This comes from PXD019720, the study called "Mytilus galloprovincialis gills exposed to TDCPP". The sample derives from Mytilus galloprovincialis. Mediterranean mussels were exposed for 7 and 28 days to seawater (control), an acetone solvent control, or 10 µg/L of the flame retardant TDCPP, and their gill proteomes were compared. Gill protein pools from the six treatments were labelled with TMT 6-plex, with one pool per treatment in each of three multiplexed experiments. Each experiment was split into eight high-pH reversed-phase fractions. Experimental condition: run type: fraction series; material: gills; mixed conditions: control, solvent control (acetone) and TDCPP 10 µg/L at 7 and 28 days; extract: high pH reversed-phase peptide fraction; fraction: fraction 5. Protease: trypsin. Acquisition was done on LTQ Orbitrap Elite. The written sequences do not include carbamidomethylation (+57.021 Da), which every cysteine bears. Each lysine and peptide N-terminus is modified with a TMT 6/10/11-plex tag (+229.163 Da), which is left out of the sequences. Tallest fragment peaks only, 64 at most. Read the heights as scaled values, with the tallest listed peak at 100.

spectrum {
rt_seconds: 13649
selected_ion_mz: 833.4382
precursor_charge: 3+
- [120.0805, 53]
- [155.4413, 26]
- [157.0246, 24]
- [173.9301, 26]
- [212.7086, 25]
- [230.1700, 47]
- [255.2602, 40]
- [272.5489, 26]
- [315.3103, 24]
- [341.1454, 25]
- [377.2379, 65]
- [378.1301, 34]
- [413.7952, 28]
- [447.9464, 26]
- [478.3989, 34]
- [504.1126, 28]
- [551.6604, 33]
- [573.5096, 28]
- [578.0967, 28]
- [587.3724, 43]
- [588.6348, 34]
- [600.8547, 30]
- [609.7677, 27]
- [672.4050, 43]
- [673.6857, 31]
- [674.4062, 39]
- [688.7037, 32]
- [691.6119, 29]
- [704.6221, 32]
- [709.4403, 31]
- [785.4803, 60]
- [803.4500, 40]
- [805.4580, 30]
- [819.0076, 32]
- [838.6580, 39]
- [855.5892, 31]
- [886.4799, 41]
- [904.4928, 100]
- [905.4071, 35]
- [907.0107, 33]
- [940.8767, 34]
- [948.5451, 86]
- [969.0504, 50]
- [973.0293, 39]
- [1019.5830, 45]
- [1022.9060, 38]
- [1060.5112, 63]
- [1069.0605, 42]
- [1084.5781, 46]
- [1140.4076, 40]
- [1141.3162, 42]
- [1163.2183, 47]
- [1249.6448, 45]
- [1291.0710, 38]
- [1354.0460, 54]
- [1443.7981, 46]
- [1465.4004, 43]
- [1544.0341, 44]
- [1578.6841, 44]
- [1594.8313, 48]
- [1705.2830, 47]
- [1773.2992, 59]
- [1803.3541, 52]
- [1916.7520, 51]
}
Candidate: FPLSETPTFDDAYIIGDIVR
Probability: 0.99
Modifications: only the fixed ones
Monoisotopic mass: 2497.2943 Da
Precursor mass error: -0.6 ppm
Matched intensity: 32%
Protein match: Cadherin-like beta-sandwich-like domain-containing protein (MGAL_10B076900, A0A8B6DQ01)
Residues: 1004-1023
Protein's organism: Mytilus galloprovincialis
Fragment annotation: 120.0805 imm. F | 230.1700 intact tag | 377.2379 b1 | 378.1301 int(FDD) | 587.3724 b3 | 672.4050 y6 | 674.4062 b4 | 785.4803 y7 | 803.4500 b5 | 886.4799 b6-H2O | 904.4928 b6 | 948.5451 y8 | 1019.5830 y9 | 1084.5781 b8-H2O | 1249.6448 b9 | 1594.8313 y14